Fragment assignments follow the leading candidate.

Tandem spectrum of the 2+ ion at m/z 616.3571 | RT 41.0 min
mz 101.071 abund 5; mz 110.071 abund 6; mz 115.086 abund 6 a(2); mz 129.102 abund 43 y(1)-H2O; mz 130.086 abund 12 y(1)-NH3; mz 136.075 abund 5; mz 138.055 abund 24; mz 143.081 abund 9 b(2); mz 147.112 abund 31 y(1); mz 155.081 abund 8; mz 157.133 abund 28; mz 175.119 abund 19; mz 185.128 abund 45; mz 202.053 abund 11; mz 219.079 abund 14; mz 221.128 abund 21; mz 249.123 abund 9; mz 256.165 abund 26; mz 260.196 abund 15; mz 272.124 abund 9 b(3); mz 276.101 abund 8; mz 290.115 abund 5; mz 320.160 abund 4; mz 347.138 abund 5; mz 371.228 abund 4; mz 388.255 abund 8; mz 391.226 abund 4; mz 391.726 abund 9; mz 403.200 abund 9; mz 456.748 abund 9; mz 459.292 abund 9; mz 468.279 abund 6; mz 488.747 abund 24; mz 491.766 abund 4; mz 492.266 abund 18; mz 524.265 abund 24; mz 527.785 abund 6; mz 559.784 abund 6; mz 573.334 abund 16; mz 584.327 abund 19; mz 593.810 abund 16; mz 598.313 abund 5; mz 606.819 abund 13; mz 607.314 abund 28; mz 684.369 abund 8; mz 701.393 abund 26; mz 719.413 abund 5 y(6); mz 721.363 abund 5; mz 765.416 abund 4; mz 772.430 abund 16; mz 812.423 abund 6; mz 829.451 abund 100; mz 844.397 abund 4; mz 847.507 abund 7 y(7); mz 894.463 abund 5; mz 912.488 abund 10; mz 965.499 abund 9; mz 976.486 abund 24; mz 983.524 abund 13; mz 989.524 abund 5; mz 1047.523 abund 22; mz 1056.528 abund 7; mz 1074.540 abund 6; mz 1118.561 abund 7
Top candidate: AAELKEIMAKK
Estimated probability: 90%
Mods: none | Formula: C54H98N14O16S | Calculated monoisotopic mass: 1230.7006 Da | Precursor mass error: -0.8 ppm | Explained intensity: 13% | Bonds covered: 5 of 10 | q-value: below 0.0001 | Precursor neutral mass: 1230.700 Da | Stretches of unproven order: E6-K10
Probable co-eluting peptide: LAAM[Oxidation]GAQNAQLK (2+, m/z 616.33): 185.128 = b(2) | 256.165 = b(3) | 260.196 = y(2) | 388.255 = y(3) | 403.200 = b(4) | 459.292 = y(4) | 573.334 = y(5) | 701.393 = y(6) | 772.430 = y(7) | 829.451 = y(8) | 844.397 = b(9) | 976.486 = y(9) | 1047.523 = y(10) | 1118.561 = y(11)

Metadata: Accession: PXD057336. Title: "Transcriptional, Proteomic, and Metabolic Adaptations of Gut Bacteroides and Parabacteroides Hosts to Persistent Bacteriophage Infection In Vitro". For digestion, trypsin was used. The mass spectrometer used was Orbitrap Exploris 480, with HCD as the fragmentation method.